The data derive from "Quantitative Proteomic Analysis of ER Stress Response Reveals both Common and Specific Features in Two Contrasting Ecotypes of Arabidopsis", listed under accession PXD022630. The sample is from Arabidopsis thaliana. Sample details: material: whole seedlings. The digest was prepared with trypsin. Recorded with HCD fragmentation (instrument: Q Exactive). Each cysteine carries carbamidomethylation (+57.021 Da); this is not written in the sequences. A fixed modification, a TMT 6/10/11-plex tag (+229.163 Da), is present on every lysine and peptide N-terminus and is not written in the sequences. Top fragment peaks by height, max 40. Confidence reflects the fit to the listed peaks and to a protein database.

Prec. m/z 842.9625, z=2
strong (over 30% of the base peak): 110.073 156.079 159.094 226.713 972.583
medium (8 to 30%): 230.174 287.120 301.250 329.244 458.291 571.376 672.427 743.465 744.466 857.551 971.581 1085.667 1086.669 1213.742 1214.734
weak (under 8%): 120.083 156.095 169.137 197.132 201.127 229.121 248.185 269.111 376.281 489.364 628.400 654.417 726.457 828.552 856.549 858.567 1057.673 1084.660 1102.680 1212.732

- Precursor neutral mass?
  Taking the proton mass 1.00728 off the m/z and then multiplying by 2 gives 1683.910 Da.

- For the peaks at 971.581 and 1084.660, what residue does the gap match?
  The step is 113.079; leucine or isoleucine (L/I) has residue mass 113.084 and matches it.

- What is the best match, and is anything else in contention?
  VELTAIDLQWMH (99%)

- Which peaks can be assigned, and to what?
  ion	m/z
y1	156.079
imm. H	110.073
imm. W	159.094
b7	971.581
b5	743.465
tag ion	230.174
b2	458.291
b4	672.427
y2	287.120
b3	571.376
b8 iso2	1086.669
b8 iso1	1085.667
b1	329.244
a1	301.250
b8	1084.660
b6	856.549
int ID-CO	201.127
y2-H2O	269.111
int ID	229.121
b9	1212.732
a6	828.552
b4-H2O	654.417

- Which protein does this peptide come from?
  ATP sulfurylase 1, chloroplastic (APS1, Q9LIK9), residues 81 to 92.